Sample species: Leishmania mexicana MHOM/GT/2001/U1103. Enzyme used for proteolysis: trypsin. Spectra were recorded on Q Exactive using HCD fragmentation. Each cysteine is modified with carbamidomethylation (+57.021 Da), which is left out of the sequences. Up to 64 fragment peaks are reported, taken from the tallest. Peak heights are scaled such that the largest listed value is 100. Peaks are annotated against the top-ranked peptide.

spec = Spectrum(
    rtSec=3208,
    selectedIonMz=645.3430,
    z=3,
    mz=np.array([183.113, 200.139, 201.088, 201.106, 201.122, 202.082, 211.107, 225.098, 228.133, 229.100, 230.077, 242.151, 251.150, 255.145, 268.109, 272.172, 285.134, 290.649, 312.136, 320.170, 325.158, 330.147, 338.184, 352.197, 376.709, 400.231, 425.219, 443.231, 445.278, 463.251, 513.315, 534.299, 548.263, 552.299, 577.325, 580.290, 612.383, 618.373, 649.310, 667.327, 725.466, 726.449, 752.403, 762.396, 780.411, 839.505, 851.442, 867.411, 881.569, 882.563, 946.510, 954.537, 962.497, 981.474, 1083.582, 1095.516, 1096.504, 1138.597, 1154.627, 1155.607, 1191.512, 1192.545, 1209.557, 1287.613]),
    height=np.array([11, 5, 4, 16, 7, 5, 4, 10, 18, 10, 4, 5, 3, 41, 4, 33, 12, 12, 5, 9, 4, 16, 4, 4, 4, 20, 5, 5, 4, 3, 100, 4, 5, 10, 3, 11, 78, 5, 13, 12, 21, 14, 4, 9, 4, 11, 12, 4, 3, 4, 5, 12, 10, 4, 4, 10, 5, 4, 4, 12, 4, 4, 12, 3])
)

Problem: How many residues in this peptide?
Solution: It has 17 residues.

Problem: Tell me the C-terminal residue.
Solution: R, arginine.

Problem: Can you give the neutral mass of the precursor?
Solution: 1933.007 Da, where the mass equals 3 times (m/z − 1.00728).

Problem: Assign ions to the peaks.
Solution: 272.172 -> y2 +PR | 400.231 -> y3 +Q | 513.315 -> y4 +L | 612.383 -> y5 +V | 725.466 -> y6 +L | 839.505 -> y7 +N | 954.537 -> y8 +D | 1083.582 -> y9 +E | 1154.627 -> y10 +A | 229.100 -> b2 +PM | 330.147 -> b3 +T | 443.231 -> b4 +I | 580.290 -> b5 +H | 290.649 -> b5^2 | 667.327 -> b6 +S | 780.411 -> b7 +I | 851.442 -> b8 +A | 1095.516 -> b10 +ED | 548.263 -> b10^2 | 1209.557 -> b11 +N | 255.145 -> y2-NH3 | 312.136 -> b3-H2O | 425.219 -> b4-H2O | 649.310 -> b6-H2O | 325.158 -> b6-H2O^2 | 762.396 -> b7-H2O | 201.106 -> a2 | 552.299 -> a5 | 183.113 -> int SI-H2O | 200.139 -> int NL-CO | 201.088 -> int AE | 201.122 -> int SI | 202.082 -> int DN-CO | 225.098 -> int HS | 228.133 -> int NL | 230.077 -> int DN | 242.151 -> int LQ | 251.150 -> int IH | 320.170 -> int IHS-H2O | 338.184 -> int IHS | 352.197 -> int TIH

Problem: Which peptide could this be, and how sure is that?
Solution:
1. PMTIHSIAEDNLVLQPR (0.99)

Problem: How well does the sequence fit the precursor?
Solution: The calculated value is m/z 645.3437, and the resulting error is -1.0 ppm.